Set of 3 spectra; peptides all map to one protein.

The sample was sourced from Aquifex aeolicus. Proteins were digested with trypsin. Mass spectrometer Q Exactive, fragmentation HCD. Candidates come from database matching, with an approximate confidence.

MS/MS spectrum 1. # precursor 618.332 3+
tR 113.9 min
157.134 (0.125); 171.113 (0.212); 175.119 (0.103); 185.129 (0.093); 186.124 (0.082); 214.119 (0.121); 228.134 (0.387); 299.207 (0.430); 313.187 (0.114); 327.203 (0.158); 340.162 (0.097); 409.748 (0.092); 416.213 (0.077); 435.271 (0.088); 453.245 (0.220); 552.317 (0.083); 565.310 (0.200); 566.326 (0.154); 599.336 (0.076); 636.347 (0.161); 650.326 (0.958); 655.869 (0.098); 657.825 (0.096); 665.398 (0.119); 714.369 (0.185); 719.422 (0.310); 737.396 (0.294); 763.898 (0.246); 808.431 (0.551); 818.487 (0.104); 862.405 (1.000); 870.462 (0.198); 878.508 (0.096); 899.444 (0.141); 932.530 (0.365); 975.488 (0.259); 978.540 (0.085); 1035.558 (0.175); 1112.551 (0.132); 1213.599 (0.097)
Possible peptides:
1. LGGVVLTTHLPDPTGYGR	high
Assigned peaks: 171.113 = b2 | 175.119 = y1 | 214.119 = int(GGV) | 228.134 = b3 | 299.207 = a4 | 313.187 = int(GGVV) | 327.203 = b4 | 340.162 = int(TTH) | 453.245 = int(LTTH) | 650.326 = y6 | 657.825 = y12++ | 714.369 = y13++ | 763.898 = y14++ | 862.405 = y8 | 870.462 = y17++ | 878.508 = b9 | 975.488 = y9 | 1112.551 = y10 | 1213.599 = y11
Another precursor seems to contribute: HVVVIGGGVGGIATAYNLR [z=3] - 435.271 = b4 | 565.310 = y4 | 636.347 = y5 | 719.422 = b8 | 737.396 = y6 | 808.431 = y7 | 818.487 = b9 | 932.530 = b11 | 978.540 = y9 | 1035.558 = y10

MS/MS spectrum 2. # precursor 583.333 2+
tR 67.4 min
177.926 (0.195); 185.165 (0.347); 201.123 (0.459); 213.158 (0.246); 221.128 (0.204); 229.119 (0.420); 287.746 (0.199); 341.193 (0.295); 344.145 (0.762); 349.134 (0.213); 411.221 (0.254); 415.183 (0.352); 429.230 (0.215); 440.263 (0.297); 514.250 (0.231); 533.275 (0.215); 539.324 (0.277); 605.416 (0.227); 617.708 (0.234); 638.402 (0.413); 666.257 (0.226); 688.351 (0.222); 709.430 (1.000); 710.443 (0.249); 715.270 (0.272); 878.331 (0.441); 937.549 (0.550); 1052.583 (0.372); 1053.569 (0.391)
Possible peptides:
1. IDDIAVVVGHK	very high
Assigned peaks: 201.123 = a2 | 229.119 = b2 | 341.193 = y3 | 344.145 = b3 | 415.183 = int(DDIA) | 440.263 = y4 | 539.324 = y5 | 638.402 = y6 | 709.430 = y7 | 937.549 = y9 | 1052.583 = y10

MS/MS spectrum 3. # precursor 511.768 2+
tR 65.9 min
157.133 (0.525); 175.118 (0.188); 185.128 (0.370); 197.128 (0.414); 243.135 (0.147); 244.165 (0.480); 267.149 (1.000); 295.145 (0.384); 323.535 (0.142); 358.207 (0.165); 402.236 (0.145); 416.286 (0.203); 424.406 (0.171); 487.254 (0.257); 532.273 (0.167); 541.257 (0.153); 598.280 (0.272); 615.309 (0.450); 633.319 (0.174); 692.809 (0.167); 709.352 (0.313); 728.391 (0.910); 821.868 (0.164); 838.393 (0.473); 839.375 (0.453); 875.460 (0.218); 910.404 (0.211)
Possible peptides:
1. FFIQENPK	very high
Assigned peaks: 244.165 = y2 | 267.149 = a2 | 295.145 = b2 | 358.207 = y3 | 487.254 = y4 | 598.280 = y5-NH3 | 615.309 = y5 | 728.391 = y6 | 875.460 = y7

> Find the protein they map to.
Bifunctional protein GlmU (glmU, O66863).

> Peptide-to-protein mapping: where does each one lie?
IDDIAVVVGHK (43-53), FFIQENPK (68-75), LGGVVLTTHLPDPTGYGR (129-146).

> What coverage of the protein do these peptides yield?
They cover 8% of the protein, 37 of its 464 residues.